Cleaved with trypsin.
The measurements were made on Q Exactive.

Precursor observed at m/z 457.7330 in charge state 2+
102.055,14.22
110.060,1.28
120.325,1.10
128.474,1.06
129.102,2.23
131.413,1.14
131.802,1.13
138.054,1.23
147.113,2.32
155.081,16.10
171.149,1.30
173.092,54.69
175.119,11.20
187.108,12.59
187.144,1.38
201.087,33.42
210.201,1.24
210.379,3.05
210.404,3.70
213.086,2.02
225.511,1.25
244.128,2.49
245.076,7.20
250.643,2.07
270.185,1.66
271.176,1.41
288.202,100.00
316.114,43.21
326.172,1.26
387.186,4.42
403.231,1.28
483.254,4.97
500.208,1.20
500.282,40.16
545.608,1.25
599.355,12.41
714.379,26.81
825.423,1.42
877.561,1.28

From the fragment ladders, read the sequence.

Charge 2+ and m/z 457.7330 put the neutral mass of the precursor at 913.451 Da.

y series, read from the C-terminus, starting from water plus a proton (19.018):
y1 175.119: +156.101 = R
y2 288.202: +113.083 = L/I
y3 403.231: +115.029 = D
y4 500.282: +97.051 = P
y5 599.355: +99.073 = V
y6 714.379: +115.024 = D
From the last y ion up to MH+: 200.08 = perhaps A + E, or C + P (order unknown)

b series | from N-terminus | start H+ (1.007):
b2 201.087: +200.080 = perhaps A + E, or C + P (order unknown)
b3 316.114: +115.027 = D

These steps get as far as [gap 200.080]DVPDLR, leaving the gaps open. L is written for L/I.

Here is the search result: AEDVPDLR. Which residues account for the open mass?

200.080: AE, 200.080 by calculation
The peptide's calculated mass is 913.451 Da.

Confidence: almost certain, 99%
Ions assigned:
* 102.055 = immonium E
* 173.092 = a2
* 175.119 = y1
* 201.087 = b2
* 213.086 = int PD
* 245.076 = int ED
* 250.643 = y4²⁺
* 271.176 = y2-NH3
* 288.202 = y2
* 316.114 = b3
* 326.172 = int PDL
* 403.231 = y3
* 483.254 = y4-NH3
* 500.282 = y4
* 599.355 = y5
* 714.379 = y6